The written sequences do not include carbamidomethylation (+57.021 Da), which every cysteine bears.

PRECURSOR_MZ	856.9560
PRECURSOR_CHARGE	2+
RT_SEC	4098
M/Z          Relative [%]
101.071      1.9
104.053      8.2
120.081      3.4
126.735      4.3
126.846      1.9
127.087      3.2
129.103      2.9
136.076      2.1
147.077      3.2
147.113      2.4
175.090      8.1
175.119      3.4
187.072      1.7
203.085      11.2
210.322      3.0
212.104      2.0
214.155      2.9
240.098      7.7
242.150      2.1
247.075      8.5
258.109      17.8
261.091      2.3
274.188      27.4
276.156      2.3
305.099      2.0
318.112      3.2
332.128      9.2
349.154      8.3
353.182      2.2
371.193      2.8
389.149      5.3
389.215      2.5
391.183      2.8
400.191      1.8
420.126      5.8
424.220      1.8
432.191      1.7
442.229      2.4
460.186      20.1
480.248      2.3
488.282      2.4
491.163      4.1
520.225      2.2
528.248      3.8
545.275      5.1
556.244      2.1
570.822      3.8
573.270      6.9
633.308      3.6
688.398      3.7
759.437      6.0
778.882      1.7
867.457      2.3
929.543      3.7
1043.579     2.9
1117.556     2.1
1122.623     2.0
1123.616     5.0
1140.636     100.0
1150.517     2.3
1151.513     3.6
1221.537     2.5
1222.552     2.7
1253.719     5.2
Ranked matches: {"AMEQIPNGLASIVDVR": "firm, 99%"}
Elemental formula: C73H125N21O24S
Theoretical neutral mass: 1711.8927 Da
Precursor mass error: +2.8 ppm
Matched intensity: 74%
Bonds covered: 12 of 15
Precursor neutral mass: 1711.897 Da
Residues whose order the peaks leave open: A1-M2, G8-L9, S11-I12
Marked peaks:
101.071 → imm. Q
104.053 → imm. M
175.090 → a_2
175.119 → y_1
203.085 → b_2
212.104 → PN internal
214.155 → QI-28 internal
240.098 → EQ-18 internal
242.150 → QI internal
258.109 → EQ internal
261.091 → ME internal
274.188 → y_2
332.128 → b_3
353.182 → EQI-18 internal
371.193 → EQI internal
389.149 → MEQ internal
389.215 → y_3
432.191 → a_4
460.186 → b_4
488.282 → y_4
545.275 → a_5
556.244 → b_5-17
570.822 → y_11(2+)
573.270 → b_5
688.398 → y_6
759.437 → y_7
929.543 → y_9
1043.579 → y_10
1122.623 → y_11-18
1123.616 → y_11-17
1140.636 → y_11
1253.719 → y_12

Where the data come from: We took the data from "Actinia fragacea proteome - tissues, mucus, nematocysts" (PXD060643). The sample analysed here came from Actinia fragacea. Proteins were subjected to digestion with trypsin. Mass spectrometer Q Exactive HF, fragmentation HCD.